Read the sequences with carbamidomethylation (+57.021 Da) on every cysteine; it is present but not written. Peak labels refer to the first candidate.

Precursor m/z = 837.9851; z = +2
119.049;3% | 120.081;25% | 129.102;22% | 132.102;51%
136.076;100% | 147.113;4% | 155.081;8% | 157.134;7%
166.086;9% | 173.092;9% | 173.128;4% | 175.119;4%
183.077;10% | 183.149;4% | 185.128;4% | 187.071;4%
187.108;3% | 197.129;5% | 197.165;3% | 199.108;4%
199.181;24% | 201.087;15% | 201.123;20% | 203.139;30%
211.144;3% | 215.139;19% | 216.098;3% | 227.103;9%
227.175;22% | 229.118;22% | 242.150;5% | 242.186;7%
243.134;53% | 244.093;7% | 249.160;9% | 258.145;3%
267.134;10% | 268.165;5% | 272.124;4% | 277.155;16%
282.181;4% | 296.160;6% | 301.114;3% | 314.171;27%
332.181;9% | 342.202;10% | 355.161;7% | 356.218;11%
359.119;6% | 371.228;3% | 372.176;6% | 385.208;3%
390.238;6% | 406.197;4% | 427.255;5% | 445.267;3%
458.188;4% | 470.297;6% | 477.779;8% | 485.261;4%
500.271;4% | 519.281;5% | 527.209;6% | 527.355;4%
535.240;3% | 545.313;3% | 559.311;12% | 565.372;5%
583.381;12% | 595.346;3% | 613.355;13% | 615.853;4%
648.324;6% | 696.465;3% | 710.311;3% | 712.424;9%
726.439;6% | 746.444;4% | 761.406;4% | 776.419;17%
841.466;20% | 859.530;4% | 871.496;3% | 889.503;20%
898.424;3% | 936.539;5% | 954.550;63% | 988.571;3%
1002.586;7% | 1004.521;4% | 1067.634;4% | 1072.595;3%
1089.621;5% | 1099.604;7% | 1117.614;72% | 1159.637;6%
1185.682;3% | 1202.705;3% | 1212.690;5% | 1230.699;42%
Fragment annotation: 132.102 -> y1; 136.076 -> imm Y; 173.092 -> internal-EA-CO; 183.077 -> internal-EA-H2O; 185.128 -> y2-H2O; 199.181 -> internal-LL-CO; 201.087 -> internal-EA; 201.123 -> a2; 203.139 -> y2; 215.139 -> internal-LE-CO; 227.175 -> internal-LL; 229.118 -> b2; 242.186 -> internal-LK; 243.134 -> internal-LE; 249.160 -> internal-LY-CO; 277.155 -> internal-LY; 314.171 -> y3-H2O; 332.181 -> y3; 342.202 -> b3; 356.218 -> internal-LIE; 371.228 -> internal-KLE; 372.176 -> internal-LEE; 390.238 -> internal-LYL; 406.197 -> internal-ELY; 427.255 -> y4-H2O; 445.267 -> y4; 470.297 -> b4; 477.779 -> b8²⁺; 485.261 -> internal-LEEL; 500.271 -> internal-KLEE; 519.281 -> internal-ELYL; 535.240 -> internal-EELY; 559.311 -> b9²⁺; 565.372 -> b5-H2O; 583.381 -> b5; 615.853 -> b10²⁺; 712.424 -> b6; 841.466 -> b7; 936.539 -> b8-H2O; 954.550 -> b8; 1089.621 -> a9; 1099.604 -> b9-H2O; 1117.614 -> b9; 1202.705 -> a10; 1212.690 -> b10-H2O; 1230.699 -> b10
Candidate peptides:
* DLLKLEELYLIEAL (confidence 0.99)
PTMs: none; Elemental formula: C79H131N15O24; Monoisotopic mass: 1673.9491 Da; Precursor mass error: +3.9 ppm; Explained intensity: 71%; Bonds covered: 12 of 13; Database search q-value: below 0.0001; Protein match: Chloramphenicol acetyltransferase (VSAL_II0206, B6EQI7); Location: 173-186; Organism: Aliivibrio salmonicida; Precursor neutral mass: 1673.956 Da; Order taken from the database: D1-L2

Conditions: organism=Aliivibrio salmonicida LFI1238. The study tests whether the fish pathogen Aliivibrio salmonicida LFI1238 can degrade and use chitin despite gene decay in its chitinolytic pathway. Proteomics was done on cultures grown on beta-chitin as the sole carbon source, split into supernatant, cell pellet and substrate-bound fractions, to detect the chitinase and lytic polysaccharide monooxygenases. Sample details: strain: LFI1238; medium: minimal medium with 1% beta-chitin as sole carbon source; time: mid-exponential phase. For digestion, trypsin was used. MS/MS on Q Exactive, fragmentation by HCD.